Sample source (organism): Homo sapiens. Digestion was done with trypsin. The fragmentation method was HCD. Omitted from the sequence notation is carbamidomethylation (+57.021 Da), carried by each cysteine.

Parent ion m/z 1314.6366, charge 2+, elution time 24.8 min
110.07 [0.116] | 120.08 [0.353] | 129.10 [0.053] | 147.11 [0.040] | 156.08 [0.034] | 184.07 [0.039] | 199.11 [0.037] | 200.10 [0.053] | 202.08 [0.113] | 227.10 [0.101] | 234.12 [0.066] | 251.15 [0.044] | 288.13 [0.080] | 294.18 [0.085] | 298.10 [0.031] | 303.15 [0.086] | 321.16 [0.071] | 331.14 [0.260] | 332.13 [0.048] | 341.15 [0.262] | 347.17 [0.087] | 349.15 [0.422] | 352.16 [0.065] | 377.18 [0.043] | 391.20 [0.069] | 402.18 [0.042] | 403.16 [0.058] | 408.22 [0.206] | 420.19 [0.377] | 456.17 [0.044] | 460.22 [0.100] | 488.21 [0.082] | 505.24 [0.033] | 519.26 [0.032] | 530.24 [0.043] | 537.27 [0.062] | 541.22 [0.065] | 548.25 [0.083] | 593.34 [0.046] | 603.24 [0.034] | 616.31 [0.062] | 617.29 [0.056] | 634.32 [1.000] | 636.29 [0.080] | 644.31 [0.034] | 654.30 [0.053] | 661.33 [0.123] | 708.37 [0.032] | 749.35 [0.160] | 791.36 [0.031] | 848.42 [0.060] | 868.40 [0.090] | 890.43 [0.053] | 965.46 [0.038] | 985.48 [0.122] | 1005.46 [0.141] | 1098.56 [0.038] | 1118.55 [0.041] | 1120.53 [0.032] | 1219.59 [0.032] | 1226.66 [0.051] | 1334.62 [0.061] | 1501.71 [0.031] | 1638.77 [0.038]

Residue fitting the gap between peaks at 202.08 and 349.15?
A gap of 147.07 fits phenylalanine (F), residue mass 147.07.

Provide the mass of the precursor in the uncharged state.
It is 2627.259 Da, since (m/z − 1.00728) × 2 gives that value.

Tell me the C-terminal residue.
Lysine (K).

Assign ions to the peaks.
y1 +K at 147.11 | y2 +F at 294.18 | y3 +N at 408.22 | y4 +E at 537.27 | y5 +P at 634.32 | y6 +D at 749.35 | y7 +V at 848.42 | y8 +H at 985.48 | y9 +L at 1098.56 | y10 +K at 1226.66 | y12 +CD at 1501.71 | y13 +H at 1638.77 | b2 +[+43.0058]-GT at 202.08 | b3 +F at 349.15 | b4 +A at 420.19 | b5 +Q at 548.25 | b6 +L at 661.33 | y1-H2O at 129.10 | y3-NH3 at 391.20 | y4-H2O at 519.26 | y5-H2O at 616.31 | y5-NH3 at 617.29 | b2-H2O at 184.07 | b3-H2O at 331.14 | b4-H2O at 402.18 | b5-H2O at 530.24 | b6-NH3 at 644.31 | a3 at 321.16 | int(PE-CO) at 199.11 | int(AQ) at 200.10 | int(PE) at 227.10 | int(LH) at 251.15 | int(HC) at 298.10 | int(PEN) at 341.15 | int(FAQ) at 347.17 | int(HVD) at 352.16 | int(DPEN) at 456.17 | int(PENF) at 488.21 | int(HCDK) at 541.22 | Imm-H at 110.07 | Imm-F at 120.08

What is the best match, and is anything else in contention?
[+43.0058]-GTFAQLSELHCDKLHVDPENFK [0.99]

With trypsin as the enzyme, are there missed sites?
1 missed, following K13.

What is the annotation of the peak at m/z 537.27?
Peak at m/z 537.27, assigned y4: the last 4 residues (ENFK), charge 1+.

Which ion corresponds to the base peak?
The peak at m/z 634.32 is y5: the last 5 residues (PENFK), charge 1+.